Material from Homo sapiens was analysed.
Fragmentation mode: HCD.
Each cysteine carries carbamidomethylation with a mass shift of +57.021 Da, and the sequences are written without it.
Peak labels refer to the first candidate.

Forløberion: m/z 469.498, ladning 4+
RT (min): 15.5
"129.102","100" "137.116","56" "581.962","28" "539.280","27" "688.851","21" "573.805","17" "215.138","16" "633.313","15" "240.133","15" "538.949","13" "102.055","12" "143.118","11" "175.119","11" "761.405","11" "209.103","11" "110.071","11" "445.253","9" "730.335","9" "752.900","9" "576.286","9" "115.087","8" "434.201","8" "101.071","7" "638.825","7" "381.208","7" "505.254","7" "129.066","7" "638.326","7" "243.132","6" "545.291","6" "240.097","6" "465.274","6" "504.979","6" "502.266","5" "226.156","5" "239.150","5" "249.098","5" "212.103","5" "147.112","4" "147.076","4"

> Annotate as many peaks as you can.
175.119 y1+
505.254 y4+
633.313 y5+
761.405 y6+
381.208 y6++
445.253 y7++
545.291 y9++
573.805 y10++
638.326 y11++
688.851 y12++
752.900 y13++
502.266 y13+++
243.132 b2+
215.138 a2+
101.071 immonium Q
102.055 immonium E
638.825 y11++ 13C

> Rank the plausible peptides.
IEQKTEGAEKKQQMAR
ID confidence: 99%

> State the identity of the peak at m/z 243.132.
The ion b2+ gives the peak at m/z 243.132; it corresponds to the first 2 residues (IE), charge 1+.